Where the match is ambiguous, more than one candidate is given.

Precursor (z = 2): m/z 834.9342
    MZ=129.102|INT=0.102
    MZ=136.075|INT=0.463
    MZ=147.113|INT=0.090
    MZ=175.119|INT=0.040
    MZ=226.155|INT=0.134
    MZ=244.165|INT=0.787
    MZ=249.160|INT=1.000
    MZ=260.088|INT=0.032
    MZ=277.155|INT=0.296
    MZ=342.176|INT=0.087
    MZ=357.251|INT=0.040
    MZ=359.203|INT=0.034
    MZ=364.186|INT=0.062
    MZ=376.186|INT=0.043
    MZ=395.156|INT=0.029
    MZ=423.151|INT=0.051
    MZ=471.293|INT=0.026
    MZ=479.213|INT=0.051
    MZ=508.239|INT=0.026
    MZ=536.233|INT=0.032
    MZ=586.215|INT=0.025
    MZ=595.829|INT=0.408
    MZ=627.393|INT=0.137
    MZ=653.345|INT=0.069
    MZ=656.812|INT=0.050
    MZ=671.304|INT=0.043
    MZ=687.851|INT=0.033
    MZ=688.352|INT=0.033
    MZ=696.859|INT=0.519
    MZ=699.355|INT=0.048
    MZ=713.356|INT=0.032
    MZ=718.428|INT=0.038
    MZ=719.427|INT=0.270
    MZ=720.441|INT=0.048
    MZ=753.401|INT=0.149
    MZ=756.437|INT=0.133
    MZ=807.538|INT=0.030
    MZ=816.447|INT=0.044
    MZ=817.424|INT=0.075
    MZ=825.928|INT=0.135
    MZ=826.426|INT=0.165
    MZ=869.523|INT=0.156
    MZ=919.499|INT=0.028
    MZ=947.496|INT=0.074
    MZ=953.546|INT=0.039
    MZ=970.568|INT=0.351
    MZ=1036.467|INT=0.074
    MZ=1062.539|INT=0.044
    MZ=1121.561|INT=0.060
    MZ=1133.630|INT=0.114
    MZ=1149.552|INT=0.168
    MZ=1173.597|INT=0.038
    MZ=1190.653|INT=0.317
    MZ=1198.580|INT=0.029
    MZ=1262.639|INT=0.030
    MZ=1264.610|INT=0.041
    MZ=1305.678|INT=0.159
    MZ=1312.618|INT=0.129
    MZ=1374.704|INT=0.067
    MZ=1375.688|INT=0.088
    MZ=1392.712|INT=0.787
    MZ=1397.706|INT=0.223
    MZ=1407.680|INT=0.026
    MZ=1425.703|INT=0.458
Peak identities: 147.113 is y1 +K; 244.165 is y2 +P; 357.251 is y3 +L; 471.293 is y4 +N; 627.393 is y5 +R; 756.437 is y6 +E; 869.523 is y7 +L; 970.568 is y8 +T; 1133.630 is y9 +Y; 1190.653 is y10 +G; 595.829 is y10²⁺; 1305.678 is y11 +D; 653.345 is y11²⁺; 1392.712 is y12 +S; 696.859 is y12²⁺; 753.401 is y13²⁺ +I; 277.155 is b2 +YI; 364.186 is b3 +S; 479.213 is b4 +D; 536.233 is b5 +G; 1198.580 is b10; 1312.618 is b11 +N; 656.812 is b11²⁺; 1425.703 is b12 +L; 713.356 is b12²⁺; 129.102 is y1-H2O; 226.155 is y2-H2O; 953.546 is y8-NH3; 1374.704 is y12-H2O; 1375.688 is y12-NH3; 687.851 is y12-H2O²⁺; 688.352 is y12-NH3²⁺; 1407.680 is b12-H2O; 249.160 is a2; 508.239 is a5; 1397.706 is a12; 825.928 is precursor-H2O²⁺; 826.426 is precursor-NH3²⁺; 260.088 is internal-SDG; 423.151 is internal-SDGY; 136.075 is imm. Y
Top candidate: YISDGYTLERNLPK
Match confidence: 0.99
PTMs: none | Molecular formula: C75H117N19O24 | Monoisotopic mass: 1667.8519 Da | Precursor mass error: +1.2 ppm | Intensity explained: 85% | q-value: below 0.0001 | Observed mass: 1667.854 Da | Order not shown by the fragments: none

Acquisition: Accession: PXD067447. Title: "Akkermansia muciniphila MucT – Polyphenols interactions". Sample: Akkermansia muciniphila ATCC BAA-835. Recorded for this sample: strain: MucT (ATCC BAA-835); material: cells; medium: basal medium; treatment: vehicle control; time: 21 h. The sample was digested using trypsin. The fragmentation method was HCD, and the measurements were made on Orbitrap Exploris 480.